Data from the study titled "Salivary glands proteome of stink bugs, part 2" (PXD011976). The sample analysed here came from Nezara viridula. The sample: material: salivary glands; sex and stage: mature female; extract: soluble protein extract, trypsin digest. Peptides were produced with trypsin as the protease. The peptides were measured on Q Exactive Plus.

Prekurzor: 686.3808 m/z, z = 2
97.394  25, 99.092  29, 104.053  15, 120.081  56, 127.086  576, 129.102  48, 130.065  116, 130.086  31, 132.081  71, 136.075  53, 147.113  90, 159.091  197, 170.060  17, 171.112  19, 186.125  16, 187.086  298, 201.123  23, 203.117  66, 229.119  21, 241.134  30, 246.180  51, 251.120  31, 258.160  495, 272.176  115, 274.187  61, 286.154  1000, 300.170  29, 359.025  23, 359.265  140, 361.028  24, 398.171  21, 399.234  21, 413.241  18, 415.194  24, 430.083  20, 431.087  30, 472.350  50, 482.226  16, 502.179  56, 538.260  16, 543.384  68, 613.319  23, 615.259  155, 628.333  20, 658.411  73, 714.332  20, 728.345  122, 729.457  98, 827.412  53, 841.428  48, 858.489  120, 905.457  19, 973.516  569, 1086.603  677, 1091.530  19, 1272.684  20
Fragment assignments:
m/z 147.113: y1 +K
m/z 246.180: y2 +V
m/z 359.265: y3 +L
m/z 472.350: y4 +I
m/z 543.384: y5 +A
m/z 658.411: y6 +D
m/z 729.457: y7 +A
m/z 858.489: y8 +E
m/z 973.516: y9 +D
m/z 1086.603: y10 +I
m/z 1272.684: y11 +W
m/z 286.154: b2 +VW
m/z 399.234: b3 +I
m/z 129.102: y1-H2O
m/z 130.086: y1-NH3
m/z 628.333: y11-NH3++
m/z 258.160: a2
m/z 201.123: int. ID-CO
m/z 229.119: int. ID
m/z 272.176: int. WI-CO
m/z 300.170: int. WI
m/z 413.241: int. DAIL
m/z 415.194: int. WID
m/z 159.091: immonium W
Matches: {"VWIDEADAILVK": 0.99}
Matched intensity: 65%
Bonds covered: 11 of 11
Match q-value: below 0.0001
From protein: Prolyl-tRNA synthetase (NEZAVI_LOCUS3256, A0A9P0H018)
Position in protein: 549-560
Organism: Nezara viridula
Residues the ladder does not order: none